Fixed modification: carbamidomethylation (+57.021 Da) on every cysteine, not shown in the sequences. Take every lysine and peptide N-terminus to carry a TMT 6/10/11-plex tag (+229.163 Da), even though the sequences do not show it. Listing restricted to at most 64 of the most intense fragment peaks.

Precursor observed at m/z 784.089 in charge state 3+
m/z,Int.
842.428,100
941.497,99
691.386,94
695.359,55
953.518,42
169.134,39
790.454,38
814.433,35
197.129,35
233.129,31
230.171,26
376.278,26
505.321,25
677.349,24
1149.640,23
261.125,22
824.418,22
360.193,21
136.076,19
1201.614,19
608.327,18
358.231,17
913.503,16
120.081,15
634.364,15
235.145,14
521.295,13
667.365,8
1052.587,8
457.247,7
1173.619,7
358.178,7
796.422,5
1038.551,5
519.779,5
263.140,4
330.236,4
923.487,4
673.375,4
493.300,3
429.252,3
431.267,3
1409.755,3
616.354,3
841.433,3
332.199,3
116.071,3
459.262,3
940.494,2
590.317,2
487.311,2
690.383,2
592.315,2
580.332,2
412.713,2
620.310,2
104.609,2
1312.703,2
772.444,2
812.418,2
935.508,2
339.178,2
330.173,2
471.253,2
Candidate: QYSSFVPYPVYVGEEK
Certainty: 99%
Calculated monoisotopic mass: 2349.2298 Da
Intensity explained: 96%
Order taken from the database: none
Fragment assignments:
m/z 376.28: y1
m/z 505.32: y2
m/z 634.36: y3
m/z 691.39: y4
m/z 790.45: y5
m/z 953.52: y6
m/z 1052.59: y7
m/z 1149.64: y8
m/z 1312.70: y9
m/z 1409.76: y10
m/z 358.23: b1
m/z 521.30: b2
m/z 608.33: b3
m/z 695.36: b4
m/z 842.43: b5
m/z 941.50: b6
m/z 1038.55: b7
m/z 1201.61: b8
m/z 487.31: y2-H2O
m/z 616.35: y3-H2O
m/z 673.38: y4-H2O
m/z 772.44: y5-H2O
m/z 935.51: y6-H2O
m/z 590.32: b3-H2O
m/z 677.35: b4-H2O
m/z 824.42: b5-H2O
m/z 923.49: b6-H2O
m/z 330.24: a1
m/z 493.30: a2
m/z 580.33: a3
m/z 667.37: a4
m/z 814.43: a5
m/z 913.50: a6
m/z 1173.62: a8
m/z 169.13: int. VP-CO
m/z 197.13: int. VP
m/z 233.13: int. PY-CO
m/z 235.15: int. VY-CO
m/z 261.13: int. PY
m/z 263.14: int. VY
m/z 358.18: int. PYP
m/z 360.19: int. VPY
m/z 457.25: int. VPYP
m/z 459.26: int. PVYV
m/z 620.31: int. PYPVY
m/z 120.08: Imm-F
m/z 136.08: Imm-Y
m/z 230.17: intact tag

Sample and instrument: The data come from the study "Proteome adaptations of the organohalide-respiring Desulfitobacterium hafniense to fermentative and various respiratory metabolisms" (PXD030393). Derived from Desulfitobacterium hafniense DCB-2. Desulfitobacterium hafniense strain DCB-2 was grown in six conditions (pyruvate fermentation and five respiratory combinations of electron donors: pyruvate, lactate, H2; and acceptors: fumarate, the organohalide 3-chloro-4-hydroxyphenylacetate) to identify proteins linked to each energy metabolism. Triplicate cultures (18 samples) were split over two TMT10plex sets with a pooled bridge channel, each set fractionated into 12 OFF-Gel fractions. Recorded for this sample: strain: DCB-2; material: cells; extract: OFF-Gel peptide fraction; fraction: 03. Protease: trypsin. Data were collected with HCD fragmentation on Orbitrap Fusion Lumos.